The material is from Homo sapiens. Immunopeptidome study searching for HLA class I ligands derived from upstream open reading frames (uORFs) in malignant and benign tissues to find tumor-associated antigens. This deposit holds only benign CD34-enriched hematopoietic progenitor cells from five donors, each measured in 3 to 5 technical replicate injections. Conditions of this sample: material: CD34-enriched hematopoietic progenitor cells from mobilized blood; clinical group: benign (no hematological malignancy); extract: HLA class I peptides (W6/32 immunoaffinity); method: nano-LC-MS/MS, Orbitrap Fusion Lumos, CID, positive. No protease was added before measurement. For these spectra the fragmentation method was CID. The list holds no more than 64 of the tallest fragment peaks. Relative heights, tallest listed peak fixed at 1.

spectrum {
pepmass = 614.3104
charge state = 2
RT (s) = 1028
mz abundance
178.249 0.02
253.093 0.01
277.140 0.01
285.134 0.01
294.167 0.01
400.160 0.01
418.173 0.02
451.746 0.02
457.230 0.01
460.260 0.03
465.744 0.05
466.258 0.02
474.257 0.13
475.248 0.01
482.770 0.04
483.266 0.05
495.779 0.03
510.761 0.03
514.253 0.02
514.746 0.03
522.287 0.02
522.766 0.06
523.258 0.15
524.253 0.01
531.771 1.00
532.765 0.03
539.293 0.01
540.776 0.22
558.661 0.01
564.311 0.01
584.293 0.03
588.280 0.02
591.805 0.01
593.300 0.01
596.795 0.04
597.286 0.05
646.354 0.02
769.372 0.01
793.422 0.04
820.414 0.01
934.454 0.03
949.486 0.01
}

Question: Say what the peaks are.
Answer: 253.093 -> HD internal; 277.140 -> b(2)-NH3; 285.134 -> FH internal; 294.167 -> b(2); 400.160 -> y(3)-H2O; 418.173 -> y(3); 465.744 -> b(7)-NH3(2+); 474.257 -> b(7)(2+); 522.766 -> b(8)-H2O(2+); 523.258 -> b(8)-NH3(2+); 531.771 -> b(8)(2+); 564.311 -> b(4); 646.354 -> b(5)-NH3; 793.422 -> b(6)-NH3; 820.414 -> y(6); 934.454 -> y(7)

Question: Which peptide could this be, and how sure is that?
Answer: HRNRVFHDF
Assignment confidence: 0.99

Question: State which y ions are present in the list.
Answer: y3, y6 and y7.

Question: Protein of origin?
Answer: Probable ATP-dependent RNA helicase DDX6 (DDX6, P26196), residues 372 to 380.

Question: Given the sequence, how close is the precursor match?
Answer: The calculated m/z comes out at 614.3101, for an error of +0.4 ppm.